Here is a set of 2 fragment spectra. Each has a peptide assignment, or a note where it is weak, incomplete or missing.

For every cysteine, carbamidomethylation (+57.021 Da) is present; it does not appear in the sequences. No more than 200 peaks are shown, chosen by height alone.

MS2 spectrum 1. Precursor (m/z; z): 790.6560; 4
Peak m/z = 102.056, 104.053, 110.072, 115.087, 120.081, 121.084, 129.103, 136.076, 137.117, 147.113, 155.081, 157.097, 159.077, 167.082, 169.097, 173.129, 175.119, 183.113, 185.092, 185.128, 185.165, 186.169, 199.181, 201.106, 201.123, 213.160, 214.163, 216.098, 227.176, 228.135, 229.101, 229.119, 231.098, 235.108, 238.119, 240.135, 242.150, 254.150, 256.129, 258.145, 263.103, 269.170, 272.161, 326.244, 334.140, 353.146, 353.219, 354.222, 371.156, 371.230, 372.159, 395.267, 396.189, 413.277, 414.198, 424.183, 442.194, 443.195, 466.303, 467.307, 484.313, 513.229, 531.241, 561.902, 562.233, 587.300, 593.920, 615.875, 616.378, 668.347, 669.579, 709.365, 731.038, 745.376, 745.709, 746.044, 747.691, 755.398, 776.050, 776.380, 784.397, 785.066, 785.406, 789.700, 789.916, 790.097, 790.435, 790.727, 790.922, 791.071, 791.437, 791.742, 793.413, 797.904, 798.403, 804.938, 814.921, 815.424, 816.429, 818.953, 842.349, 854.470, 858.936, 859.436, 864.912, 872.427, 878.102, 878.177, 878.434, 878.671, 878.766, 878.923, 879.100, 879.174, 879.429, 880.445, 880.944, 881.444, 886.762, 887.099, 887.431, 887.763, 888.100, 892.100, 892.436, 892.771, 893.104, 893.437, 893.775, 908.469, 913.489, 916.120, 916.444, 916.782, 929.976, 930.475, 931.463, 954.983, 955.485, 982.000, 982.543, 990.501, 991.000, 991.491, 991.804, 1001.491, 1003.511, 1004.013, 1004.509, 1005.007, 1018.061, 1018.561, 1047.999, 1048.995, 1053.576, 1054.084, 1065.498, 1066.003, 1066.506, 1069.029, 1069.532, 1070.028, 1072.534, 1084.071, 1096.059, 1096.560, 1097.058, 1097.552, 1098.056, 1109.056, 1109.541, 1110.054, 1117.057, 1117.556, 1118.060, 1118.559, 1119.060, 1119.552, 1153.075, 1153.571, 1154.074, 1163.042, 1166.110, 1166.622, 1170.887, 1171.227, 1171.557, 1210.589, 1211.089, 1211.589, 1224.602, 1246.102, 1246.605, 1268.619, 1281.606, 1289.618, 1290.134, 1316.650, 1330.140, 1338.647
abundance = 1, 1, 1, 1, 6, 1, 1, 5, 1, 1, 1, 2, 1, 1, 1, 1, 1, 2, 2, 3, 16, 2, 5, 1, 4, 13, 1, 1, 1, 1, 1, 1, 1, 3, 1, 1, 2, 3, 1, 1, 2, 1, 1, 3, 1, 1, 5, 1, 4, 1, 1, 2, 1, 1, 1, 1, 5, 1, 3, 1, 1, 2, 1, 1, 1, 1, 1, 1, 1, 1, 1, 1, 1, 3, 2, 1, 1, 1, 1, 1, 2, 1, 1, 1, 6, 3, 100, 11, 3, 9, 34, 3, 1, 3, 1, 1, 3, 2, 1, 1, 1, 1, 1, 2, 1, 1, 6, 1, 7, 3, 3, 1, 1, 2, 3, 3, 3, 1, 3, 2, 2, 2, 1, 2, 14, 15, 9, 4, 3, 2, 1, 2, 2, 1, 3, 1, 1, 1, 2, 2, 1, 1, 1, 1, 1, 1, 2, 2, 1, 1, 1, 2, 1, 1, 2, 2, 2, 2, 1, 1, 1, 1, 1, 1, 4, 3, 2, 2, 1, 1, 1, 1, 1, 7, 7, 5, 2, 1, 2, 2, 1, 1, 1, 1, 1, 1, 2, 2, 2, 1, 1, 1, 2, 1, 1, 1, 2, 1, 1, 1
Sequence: VIISAPSADAPMFVMGVNHEKYDNSLKII (60%)
Assignments:
Imm-E	102.06
Imm-M	104.05
Imm-H	110.07
Imm-F	120.08
Imm-F 13C	121.08
Imm-Y	136.08
a2	185.17
a2 13C	186.17
b2	213.16
b2 13C	214.16
y2-H2O	227.18
int(SAP-H2O)	238.12
int(ISA-H2O)	254.15
int(SAP)	256.13
int(ISA)	272.16
b3	326.24
int(PSAD)	371.16
int(PSAD) 13C	372.16
b4-H2O	395.27
b4	413.28
int(PSADA)	442.19
int(PSADA) 13C	443.20
b5-H2O	466.30
b5-H2O 13C	467.31
b5	484.31
b9	854.47
b25^3	892.10
y19-H2O^2	1109.06
y23^2	1290.13
y24-NH3^2	1330.14

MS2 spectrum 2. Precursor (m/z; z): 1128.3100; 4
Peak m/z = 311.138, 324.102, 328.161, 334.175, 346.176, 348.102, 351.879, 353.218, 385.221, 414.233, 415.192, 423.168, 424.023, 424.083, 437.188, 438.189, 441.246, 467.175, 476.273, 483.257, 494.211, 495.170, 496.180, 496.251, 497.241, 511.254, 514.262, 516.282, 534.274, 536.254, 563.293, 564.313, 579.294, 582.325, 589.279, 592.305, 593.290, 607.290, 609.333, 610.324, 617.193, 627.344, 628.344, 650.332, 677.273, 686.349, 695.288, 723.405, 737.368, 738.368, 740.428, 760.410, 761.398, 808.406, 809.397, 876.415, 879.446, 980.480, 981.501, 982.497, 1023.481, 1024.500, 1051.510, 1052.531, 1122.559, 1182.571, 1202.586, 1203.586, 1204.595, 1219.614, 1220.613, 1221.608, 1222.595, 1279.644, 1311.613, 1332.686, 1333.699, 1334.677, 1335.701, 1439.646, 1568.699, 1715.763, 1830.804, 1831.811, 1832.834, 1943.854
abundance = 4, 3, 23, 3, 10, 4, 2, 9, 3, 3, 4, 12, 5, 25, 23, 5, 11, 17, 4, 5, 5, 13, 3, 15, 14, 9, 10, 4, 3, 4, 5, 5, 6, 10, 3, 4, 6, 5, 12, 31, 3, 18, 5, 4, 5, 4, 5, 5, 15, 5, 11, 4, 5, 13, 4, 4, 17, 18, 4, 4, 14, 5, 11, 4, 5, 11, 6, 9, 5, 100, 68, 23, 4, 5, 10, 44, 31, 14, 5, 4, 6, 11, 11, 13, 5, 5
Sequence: [Carbamyl]-FTTTAEREIVRDIKEKLCYVALDFEQEMATAASSSSLEK (90%)
Assignments:
y4	476.27
y5	563.29
y6	650.33
y7	737.37
y7 13C	738.37
y8	808.41
y9	879.45
y10	980.48
b24^3	981.50
b25^3	1024.50
y11	1051.51
y12	1182.57
y13	1311.61
y14	1439.65
y15	1568.70
y16	1715.76
y17	1830.80
y17 13C	1831.81
y18	1943.85

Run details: Species sampled: Homo sapiens. The fragments were produced by HCD.